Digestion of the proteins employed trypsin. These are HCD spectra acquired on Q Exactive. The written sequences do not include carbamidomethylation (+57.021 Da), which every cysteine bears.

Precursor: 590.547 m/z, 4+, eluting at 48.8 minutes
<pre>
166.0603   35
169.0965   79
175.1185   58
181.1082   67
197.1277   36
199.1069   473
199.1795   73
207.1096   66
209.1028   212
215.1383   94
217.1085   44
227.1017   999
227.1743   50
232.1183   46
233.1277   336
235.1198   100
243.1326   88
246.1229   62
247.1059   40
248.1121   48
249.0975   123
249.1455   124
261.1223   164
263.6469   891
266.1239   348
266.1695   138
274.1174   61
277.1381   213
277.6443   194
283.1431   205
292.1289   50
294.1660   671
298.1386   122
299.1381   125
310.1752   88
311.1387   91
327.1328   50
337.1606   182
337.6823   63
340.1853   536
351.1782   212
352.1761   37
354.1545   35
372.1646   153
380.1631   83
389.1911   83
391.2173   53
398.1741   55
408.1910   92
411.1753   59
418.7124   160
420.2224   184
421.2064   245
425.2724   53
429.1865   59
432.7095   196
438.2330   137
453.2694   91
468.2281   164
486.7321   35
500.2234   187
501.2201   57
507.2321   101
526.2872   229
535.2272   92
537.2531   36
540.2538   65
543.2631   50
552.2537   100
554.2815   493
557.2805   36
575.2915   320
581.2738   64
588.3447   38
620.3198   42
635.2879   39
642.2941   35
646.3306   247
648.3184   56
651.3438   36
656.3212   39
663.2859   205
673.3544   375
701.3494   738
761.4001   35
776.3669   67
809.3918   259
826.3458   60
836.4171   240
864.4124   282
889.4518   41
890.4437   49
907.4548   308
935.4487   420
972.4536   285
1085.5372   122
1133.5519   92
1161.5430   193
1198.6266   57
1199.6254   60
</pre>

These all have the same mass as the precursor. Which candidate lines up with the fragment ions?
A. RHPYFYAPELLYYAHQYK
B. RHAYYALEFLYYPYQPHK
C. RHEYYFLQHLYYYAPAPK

RHPYFYAPELLYYAHQYK, choice A. How many b and y ions does each candidate match? 21 for A, 2 for B and 2 for C.

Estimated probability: 99%
Fragment assignments:
* 701.35 = b5
* 294.17 = b2
* 340.19 = int PEL
* 554.28 = b4
* 935.45 = b7
* 673.35 = a5
* 575.29 = y4
* 907.45 = a7
* 972.45 = y7
* 864.41 = b6
* 809.39 = y6
* 646.33 = y5
* 421.21 = y3-NH3
* 836.42 = a6
* 526.29 = a4
* 277.14 = b2-NH3
* 351.18 = b5^2+
* 432.71 = b6^2+
* 277.64 = b4^2+
* 1161.54 = b9
* 500.22 = int YAHQ
* 420.22 = y3-H2O
* 337.16 = int AHQ
* 468.23 = b7^2+
* 372.16 = int YAH
* 266.17 = a2
* 438.23 = y3
* 1085.54 = y8
* 298.14 = int APE
* 535.23 = int YYAH
* 1133.55 = a9
* 408.19 = int PYF
* 453.27 = int PELL
* 310.18 = y2
* 581.27 = b9^2+
* 1199.63 = y9 13C
* 429.19 = int HQY
* 1198.63 = y9
* 391.22 = b3
* 557.28 = y4-H2O
* 537.25 = b4-NH3
* 642.29 = int PYFYA
* 486.73 = y7^2+